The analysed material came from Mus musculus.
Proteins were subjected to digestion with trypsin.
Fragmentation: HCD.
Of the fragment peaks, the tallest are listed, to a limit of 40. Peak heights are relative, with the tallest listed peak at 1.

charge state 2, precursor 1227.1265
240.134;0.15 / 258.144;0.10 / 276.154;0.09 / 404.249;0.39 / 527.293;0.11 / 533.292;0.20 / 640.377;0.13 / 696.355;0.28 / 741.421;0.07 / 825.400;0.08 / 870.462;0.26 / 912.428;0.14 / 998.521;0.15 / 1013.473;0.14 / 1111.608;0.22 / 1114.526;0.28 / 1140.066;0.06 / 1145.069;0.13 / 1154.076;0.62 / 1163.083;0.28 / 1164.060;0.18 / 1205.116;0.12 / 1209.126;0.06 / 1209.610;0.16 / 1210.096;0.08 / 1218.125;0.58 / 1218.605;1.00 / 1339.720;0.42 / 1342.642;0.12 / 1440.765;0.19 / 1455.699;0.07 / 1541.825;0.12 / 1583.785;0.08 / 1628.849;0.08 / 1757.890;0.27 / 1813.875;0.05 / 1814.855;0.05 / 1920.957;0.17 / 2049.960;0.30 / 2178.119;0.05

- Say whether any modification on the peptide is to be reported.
  No, there is none to report.

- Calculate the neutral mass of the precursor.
  2452.238 Da, where the mass equals 2 times (m/z − 1.00728).

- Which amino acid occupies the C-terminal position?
  Lysine (K)

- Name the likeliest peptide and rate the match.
  RIQEITEQLDITTSEYEKEK [99%]

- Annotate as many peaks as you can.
  258.144,y2-H2O+
276.154,y2+
404.249,y3+
527.293,b4+
533.292,y4+
640.377,b5+
696.355,y5+
741.421,b6+
825.400,y6+
870.462,b7+
912.428,y7+
998.521,b8+
1013.473,y8+
1111.608,b9+
1114.526,y9+
1140.066,y19-H2O++
1145.069,b19-H2O++
1154.076,b19++
1209.610,b10-NH3+
1218.125,parent-H2O++
1218.605,parent-NH3++
1339.720,b11+
1342.642,y11+
1440.765,b12+
1455.699,y12+
1541.825,b13+
1583.785,y13+
1628.849,b14+
1757.890,b15+
1813.875,y15+
1920.957,b16+
2049.960,b17+
2178.119,b18+

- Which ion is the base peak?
  m/z 1218.605 = parent-NH3++; the whole peptide after loss of ammonia.